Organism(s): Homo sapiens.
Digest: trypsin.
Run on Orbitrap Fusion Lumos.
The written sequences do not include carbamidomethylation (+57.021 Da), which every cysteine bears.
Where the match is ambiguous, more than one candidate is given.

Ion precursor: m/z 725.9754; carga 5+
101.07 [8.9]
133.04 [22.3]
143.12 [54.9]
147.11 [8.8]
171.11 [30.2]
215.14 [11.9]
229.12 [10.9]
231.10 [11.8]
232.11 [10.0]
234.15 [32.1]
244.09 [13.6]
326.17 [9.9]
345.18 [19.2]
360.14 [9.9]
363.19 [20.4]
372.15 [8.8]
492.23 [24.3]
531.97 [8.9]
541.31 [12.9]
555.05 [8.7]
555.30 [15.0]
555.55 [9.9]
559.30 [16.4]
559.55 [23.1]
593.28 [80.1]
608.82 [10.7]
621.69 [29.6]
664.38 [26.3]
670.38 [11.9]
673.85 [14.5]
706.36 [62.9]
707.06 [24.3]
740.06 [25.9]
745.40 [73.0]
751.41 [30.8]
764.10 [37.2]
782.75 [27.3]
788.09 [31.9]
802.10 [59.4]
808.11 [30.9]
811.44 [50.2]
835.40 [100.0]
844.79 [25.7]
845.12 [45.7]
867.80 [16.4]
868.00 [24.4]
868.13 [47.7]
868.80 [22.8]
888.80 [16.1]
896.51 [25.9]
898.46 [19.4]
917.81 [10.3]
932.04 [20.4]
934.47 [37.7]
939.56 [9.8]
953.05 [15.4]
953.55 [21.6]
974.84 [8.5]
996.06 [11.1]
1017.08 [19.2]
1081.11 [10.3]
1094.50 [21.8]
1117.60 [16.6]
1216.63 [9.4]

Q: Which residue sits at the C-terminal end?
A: Lysine (K).

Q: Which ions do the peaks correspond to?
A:
y(1)	147.11
y(2)	234.15
y(3)	363.19
y(4)	492.23
y(5)	593.28
y(6)	706.36
y(7)	835.40
y(8)	934.47
y(9)	1094.50
b(2)	171.11
b(16)^2	896.51
b(17)^2	953.05
b(18)^2	1017.08
b(19)^2	1081.11
b(21)^3	802.10
b(22)^3	844.79
y(3)-H2O	345.18
a(2)	143.12
internal IT	215.14
internal VE	229.12
internal TE	231.10
internal QD	244.09
internal VPE	326.17
internal TEE	360.14
internal QQD	372.15
imm. Q	101.07
imm. C(cam)	133.04
b(22)^3 isotope	845.12
b(17)^2 isotope	953.55

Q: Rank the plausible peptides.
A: AVPEHAARLQRLAQIHIQQQDQCVEITEESK, very strong